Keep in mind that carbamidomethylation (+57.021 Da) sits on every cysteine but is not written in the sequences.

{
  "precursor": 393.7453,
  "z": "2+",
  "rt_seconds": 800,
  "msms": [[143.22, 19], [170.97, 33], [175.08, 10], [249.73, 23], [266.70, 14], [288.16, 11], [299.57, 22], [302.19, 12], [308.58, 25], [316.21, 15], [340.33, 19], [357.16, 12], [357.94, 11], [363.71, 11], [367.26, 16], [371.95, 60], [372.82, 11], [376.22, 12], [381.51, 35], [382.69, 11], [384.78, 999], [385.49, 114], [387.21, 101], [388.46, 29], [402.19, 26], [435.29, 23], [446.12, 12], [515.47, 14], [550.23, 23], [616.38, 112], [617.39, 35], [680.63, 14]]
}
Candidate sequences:
* AVITVQR - 50%
Observed mass: 785.476 Da
Peak identities: [(402.19, "y(3)"), (616.38, "y(5)"), (308.58, "y(5)(2+)"), (170.97, "b(2)"), (384.78, "p-18(2+)"), (617.39, "y(5) 13C")]

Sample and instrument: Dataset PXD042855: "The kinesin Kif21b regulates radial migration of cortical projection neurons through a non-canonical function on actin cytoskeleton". The sample is from Mus musculus. The sample was digested using trypsin. Precursors were fragmented using CID; instrument: Orbitrap Exploris 480. MS2 resolution: low (0.5 m/z tolerance).